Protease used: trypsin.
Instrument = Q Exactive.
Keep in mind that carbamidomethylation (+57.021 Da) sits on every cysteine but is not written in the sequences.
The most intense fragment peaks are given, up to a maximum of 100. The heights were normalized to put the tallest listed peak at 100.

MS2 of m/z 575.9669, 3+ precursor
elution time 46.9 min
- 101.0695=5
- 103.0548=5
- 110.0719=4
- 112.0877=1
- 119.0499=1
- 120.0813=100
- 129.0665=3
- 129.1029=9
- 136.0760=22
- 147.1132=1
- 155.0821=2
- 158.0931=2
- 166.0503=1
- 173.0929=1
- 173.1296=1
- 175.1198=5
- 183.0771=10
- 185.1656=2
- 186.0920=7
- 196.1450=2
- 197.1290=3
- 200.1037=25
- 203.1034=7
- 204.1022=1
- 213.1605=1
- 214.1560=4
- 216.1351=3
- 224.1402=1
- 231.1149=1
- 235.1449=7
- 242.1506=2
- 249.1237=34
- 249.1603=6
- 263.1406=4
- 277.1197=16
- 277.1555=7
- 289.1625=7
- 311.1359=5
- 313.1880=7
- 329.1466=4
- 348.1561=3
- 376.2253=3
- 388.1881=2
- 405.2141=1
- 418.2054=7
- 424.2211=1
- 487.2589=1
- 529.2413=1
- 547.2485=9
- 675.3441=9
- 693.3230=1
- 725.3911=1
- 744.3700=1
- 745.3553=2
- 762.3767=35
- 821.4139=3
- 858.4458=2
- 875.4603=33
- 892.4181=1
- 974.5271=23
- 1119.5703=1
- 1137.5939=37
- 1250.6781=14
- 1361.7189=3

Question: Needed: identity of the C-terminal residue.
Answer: Arginine, i.e. R.

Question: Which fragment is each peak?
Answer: y1 = 175.1198; y3 = 289.1625; y4 = 418.2054; y5 = 547.2485; y6 = 675.3441; y7 = 762.3767; y8 = 875.4603; y9 = 974.5271; y10 = 1137.5939; y11 = 1250.6781; y13^2 = 725.3911; b2 = 277.1197; b3 = 348.1561; y1-NH3 = 158.0931; y5-H2O = 529.2413; y7-H2O = 744.3700; y7-NH3 = 745.3553; y12-NH3 = 1361.7189; a2 = 249.1237; int VL-CO = 185.1656; int AQ = 200.1037; int VL = 213.1605; int QI-CO = 214.1560; int SK = 216.1351; int YV-CO = 235.1449; int QI = 242.1506; int IY-CO = 249.1603; int YV = 263.1406; int IY = 277.1555; int EAQ-H2O = 311.1359; int AQI = 313.1880; int EAQ = 329.1466; int IYV = 376.2253; int QIY = 405.2141; R-NH3 immonium = 112.0877; F immonium = 120.0813; Y immonium = 136.0760

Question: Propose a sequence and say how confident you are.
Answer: FEAQIYVLSKEEGGR
Assignment confidence: 99%

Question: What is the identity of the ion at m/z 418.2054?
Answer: m/z: 418.2054 | Ion: y4 | Description: the last 4 residues (EGGR), charge 1+

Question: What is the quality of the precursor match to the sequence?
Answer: The mass error is +3.2 ppm, as the calculated m/z is 575.9651.

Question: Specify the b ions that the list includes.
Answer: b2 and b3.